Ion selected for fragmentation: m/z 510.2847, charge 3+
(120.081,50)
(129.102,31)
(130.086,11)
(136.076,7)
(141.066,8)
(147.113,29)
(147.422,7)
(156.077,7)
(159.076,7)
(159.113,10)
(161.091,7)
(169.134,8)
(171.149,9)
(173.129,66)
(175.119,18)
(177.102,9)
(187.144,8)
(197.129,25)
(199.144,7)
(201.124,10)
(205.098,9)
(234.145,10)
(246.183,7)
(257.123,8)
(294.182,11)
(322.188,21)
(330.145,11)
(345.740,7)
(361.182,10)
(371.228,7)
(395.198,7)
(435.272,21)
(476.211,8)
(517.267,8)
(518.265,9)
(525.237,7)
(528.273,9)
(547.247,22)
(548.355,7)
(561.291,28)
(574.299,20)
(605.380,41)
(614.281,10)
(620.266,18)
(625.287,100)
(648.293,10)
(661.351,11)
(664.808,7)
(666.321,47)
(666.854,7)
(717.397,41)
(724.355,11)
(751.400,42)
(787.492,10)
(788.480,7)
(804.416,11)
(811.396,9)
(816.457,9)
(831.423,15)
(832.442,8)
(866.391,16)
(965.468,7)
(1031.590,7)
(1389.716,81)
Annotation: y1 (147.113), y3 (395.198), y5 (625.287), y6 (724.355), y7 (811.396), b3 (322.188), b4 (435.272), b5 (548.355), b6 (605.380), y1-H2O (129.102), y1-NH3 (130.086), y5-CH4SO (561.291), b8-H2O (787.492), internal LGLS (371.228)
Putative peptide: IAHLLGLSVTEM(+15.99)TK
How sure: firm, 99%
Other contenders: none in contention
Molecular formula: C67H117N17O21S | Bonds covered: 9 of 13 | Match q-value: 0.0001 | Neutral mass: 1527.832 Da | Order taken from the database: I1-H3, T10-E11, M12-T13

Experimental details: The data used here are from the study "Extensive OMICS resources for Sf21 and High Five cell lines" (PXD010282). The study covers Spodoptera frugiperda and Trichoplusia ni. Sample conditions: strain: High Five; material: cells; extract: tryptic peptides, high pH reversed-phase prefractionated; method: MaxQuant Andromeda peak list, HCD FTMS. The protease used was trypsin. The software merged each recognised isotope cluster into one peak at charge 1.